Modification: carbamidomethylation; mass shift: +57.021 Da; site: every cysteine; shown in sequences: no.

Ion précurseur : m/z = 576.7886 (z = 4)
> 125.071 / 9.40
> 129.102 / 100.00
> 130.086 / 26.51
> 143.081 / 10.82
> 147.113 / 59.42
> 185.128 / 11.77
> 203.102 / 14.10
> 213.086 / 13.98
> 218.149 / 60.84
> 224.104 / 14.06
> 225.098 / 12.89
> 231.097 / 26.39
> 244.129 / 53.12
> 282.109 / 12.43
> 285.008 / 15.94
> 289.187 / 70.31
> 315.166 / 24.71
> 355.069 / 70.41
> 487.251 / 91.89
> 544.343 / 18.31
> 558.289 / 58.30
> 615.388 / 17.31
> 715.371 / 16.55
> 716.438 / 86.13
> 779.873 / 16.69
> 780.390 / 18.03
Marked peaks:
  129.102 y1-H2O
  130.086 y1-NH3
  143.081 internal AA
  147.113 y1
  185.128 internal AI
  203.102 internal TE-CO
  213.086 internal TE-H2O
  218.149 y2
  225.098 internal SH
  231.097 internal TE
  244.129 b2
  289.187 y3
  315.166 internal SGVA
  487.251 b5
  544.343 y6
  558.289 b6
  615.388 y7
  715.371 y15++
  716.438 y8
Assignment: KDSGVASTEDSSSSHITAAAIAAK
Probability: 0.90
Elemental formula: C94H158N28O39 | Calculated mass: 2303.1241 Da | Error: +0.5 ppm | Cleavages seen: 10 of 23 | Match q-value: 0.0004 | From protein: Gephyrin (GPHN, Q9NQX3) | Residues: 220-243 | Precursor neutral mass: 2303.125 Da

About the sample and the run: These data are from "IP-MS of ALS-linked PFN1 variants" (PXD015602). Material from Homo sapiens was analysed. Digestion: trypsin. These are HCD spectra acquired on Q Exactive.